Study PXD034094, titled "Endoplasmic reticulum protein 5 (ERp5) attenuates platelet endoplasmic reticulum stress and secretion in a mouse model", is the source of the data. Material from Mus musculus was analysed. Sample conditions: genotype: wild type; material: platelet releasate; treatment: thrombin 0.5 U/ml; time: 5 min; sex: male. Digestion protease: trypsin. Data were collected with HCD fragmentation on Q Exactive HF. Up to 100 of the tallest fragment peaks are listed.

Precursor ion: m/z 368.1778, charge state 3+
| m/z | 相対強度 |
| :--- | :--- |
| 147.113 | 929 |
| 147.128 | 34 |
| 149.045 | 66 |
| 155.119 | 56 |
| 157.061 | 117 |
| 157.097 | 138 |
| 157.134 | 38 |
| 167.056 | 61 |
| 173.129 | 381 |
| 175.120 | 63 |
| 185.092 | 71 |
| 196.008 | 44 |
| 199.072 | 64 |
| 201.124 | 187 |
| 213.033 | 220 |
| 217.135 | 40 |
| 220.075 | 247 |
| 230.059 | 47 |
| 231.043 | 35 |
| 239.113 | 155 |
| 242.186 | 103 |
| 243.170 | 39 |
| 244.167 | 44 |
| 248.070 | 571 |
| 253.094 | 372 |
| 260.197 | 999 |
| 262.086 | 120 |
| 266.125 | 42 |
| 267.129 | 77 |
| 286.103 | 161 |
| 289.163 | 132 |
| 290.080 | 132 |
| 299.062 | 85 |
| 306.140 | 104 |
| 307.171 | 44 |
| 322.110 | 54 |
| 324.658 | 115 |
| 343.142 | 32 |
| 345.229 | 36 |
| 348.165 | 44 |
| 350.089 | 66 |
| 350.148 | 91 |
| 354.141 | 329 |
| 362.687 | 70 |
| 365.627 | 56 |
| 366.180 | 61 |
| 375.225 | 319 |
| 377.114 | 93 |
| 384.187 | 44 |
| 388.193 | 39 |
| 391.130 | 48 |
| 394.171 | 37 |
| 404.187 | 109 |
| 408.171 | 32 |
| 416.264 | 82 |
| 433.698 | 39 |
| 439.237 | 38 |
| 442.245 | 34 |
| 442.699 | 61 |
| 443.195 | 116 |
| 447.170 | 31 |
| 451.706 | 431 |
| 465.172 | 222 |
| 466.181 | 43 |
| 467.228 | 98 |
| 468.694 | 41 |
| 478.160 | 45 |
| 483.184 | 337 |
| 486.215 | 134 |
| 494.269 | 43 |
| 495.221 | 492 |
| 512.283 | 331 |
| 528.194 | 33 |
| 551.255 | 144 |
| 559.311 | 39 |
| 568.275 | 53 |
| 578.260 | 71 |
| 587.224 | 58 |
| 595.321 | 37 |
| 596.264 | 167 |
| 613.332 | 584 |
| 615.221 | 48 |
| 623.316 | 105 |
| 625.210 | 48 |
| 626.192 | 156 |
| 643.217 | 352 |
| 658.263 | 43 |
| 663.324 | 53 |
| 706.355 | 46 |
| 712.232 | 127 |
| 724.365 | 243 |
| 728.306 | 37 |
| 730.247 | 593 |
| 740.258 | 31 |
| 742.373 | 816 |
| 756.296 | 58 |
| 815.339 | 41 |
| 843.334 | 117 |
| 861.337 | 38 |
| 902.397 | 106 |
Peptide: LSC(+57.02)ETHDLK [0.99]
Intensity explained: 64%
Taxon: Mus musculus
Measured neutral mass: 1101.512 Da
Stretches of unproven order: none
Peak assignments:
260.197,y2
147.113,y1
742.373,y6
613.332,y5
248.070,SC(+57.02) internal
495.221,y8(2+)
451.706,y7(2+)
173.129,a2
253.094,HD internal
483.184,ETHD internal
512.283,y4
354.141,THD internal
375.225,y3
220.075,SC(+57.02)-CO internal
724.365,y6-H2O
201.124,b2
239.113,TH internal
486.215,y8-H2O(2+)
290.080,C(+57.02)E internal
262.086,C(+57.02)E-CO internal
843.334,b7
443.195,y7-NH3(2+)
902.397,y7
242.186,y2-H2O
467.228,THDL internal
377.114,SC(+57.02)E internal
362.687,y6-H2O(2+)
366.180,HDL internal
442.699,y7-H2O(2+)
391.130,C(+57.02)ET internal
230.059,SC(+57.02)-H2O internal
478.160,SC(+57.02)ET internal
307.171,y5(2+)
494.269,y4-H2O
815.339,a7
243.170,y2-NH3
728.306,b6
595.321,y5-H2O
343.142,b3-H2O